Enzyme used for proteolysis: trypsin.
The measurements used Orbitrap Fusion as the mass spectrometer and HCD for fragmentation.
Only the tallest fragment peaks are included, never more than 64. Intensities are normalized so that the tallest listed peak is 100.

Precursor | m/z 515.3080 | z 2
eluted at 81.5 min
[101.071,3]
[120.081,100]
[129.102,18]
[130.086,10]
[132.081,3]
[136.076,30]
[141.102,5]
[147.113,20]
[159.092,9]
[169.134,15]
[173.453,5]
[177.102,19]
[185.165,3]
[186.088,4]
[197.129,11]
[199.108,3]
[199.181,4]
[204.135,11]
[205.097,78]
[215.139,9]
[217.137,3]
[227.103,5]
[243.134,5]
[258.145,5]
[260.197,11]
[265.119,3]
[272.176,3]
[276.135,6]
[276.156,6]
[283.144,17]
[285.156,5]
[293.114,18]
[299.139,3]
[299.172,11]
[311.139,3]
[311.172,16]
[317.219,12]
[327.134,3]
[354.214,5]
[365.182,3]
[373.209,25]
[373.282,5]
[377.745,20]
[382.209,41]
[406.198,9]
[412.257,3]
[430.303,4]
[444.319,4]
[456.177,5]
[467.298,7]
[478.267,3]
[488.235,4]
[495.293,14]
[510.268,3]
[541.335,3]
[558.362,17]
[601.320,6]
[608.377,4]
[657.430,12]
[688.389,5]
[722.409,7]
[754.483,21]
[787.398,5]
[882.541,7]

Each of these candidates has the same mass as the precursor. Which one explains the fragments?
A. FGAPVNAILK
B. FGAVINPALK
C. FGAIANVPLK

FGAPVNAILK, listed as A.

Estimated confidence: secure, 99%
Fragment assignments: 120.08 is imm(F); 205.10 is b2; 382.21 is int. APVN; 754.48 is y7; 147.11 is y1; 377.75 is y7^2; 177.10 is a2; 129.10 is y1-H2O; 558.36 is y5; 311.17 is int. PVN; 169.13 is int. PV-CO; 495.29 is int. PVNAI; 657.43 is y6; 197.13 is int. PV; 260.20 is y2; 299.17 is int. NAI; 130.09 is y1-NH3; 882.54 is y9; 276.14 is b3; 285.16 is int. VNA; 373.28 is y3; 186.09 is int. NA; 444.32 is y4; 608.38 is int. PVNAIL; 412.26 is int. NAIL; 541.34 is y5-NH3